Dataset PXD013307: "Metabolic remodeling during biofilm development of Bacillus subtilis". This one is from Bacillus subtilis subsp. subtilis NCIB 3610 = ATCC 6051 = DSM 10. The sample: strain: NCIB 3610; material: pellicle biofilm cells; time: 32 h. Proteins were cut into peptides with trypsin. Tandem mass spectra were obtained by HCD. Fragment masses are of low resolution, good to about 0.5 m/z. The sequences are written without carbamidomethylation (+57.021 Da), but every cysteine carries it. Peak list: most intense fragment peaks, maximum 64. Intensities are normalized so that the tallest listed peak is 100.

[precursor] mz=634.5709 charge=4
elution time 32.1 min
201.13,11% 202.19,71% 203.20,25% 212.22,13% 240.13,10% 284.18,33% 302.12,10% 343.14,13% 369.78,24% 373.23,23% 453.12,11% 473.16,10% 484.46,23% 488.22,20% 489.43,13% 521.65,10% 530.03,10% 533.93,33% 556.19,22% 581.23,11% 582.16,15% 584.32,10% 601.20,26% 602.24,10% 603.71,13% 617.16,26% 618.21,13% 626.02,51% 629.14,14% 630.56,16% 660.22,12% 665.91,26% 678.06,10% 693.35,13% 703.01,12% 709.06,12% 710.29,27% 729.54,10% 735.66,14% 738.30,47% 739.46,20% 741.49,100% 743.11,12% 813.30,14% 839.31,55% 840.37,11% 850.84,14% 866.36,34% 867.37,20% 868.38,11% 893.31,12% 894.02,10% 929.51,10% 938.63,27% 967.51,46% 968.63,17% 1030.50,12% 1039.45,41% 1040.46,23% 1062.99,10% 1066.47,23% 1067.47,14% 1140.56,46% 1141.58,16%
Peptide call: SNLPEHTERYEIAQEHLDVVR (very strong)
Calculated mass: 2534.2514 Da
Share of listed intensity explained: 27%
Backbone bonds with an ion: 9 of 20
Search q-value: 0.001
Protein: N-acetyl-S-alkylcysteine sulfoxide monooxygenase (cmoJ, O34974)
Protein positions: 140-160
Peak assignments:
201.13,11%(?) 202.19,71%(b2) 203.20,25%(?) 212.22,13%(?) 240.13,10%(?) 284.18,33%(?) 302.12,10%(?) 343.14,13%(?) 369.78,24%(y6(2+)) 373.23,23%(y3) 453.12,11%(?) 473.16,10%(?) 484.46,23%(?) 488.22,20%(y4) 489.43,13%(?) 521.65,10%(?) 530.03,10%(?) 533.93,33%(y9(2+)) 556.19,22%(?) 581.23,11%(?) 582.16,15%(?) 584.32,10%(y5-NH3) 601.20,26%(y5) 602.24,10%(y5+i) 603.71,13%(?) 617.16,26%(?) 618.21,13%(?) 626.02,51%(?) 629.14,14%(?) 630.56,16%(?) 660.22,12%(?) 665.91,26%(y16(3+)) 678.06,10%(?) 693.35,13%(?) 703.01,12%(?) 709.06,12%(?) 710.29,27%(?) 729.54,10%(?) 735.66,14%(?) 738.30,47%(y6) 739.46,20%(y6+i) 741.49,100%(?) 743.11,12%(?) 813.30,14%(?) 839.31,55%(?) 840.37,11%(?) 850.84,14%(?) 866.36,34%(?) 867.37,20%(?) 868.38,11%(?) 893.31,12%(?) 894.02,10%(?) 929.51,10%(y15(2+)) 938.63,27%(?) 967.51,46%(?) 968.63,17%(?) 1030.50,12%(?) 1039.45,41%(?) 1040.46,23%(?) 1062.99,10%(y17(2+)) 1066.47,23%(y9) 1067.47,14%(y9+i) 1140.56,46%(?) 1141.58,16%(?)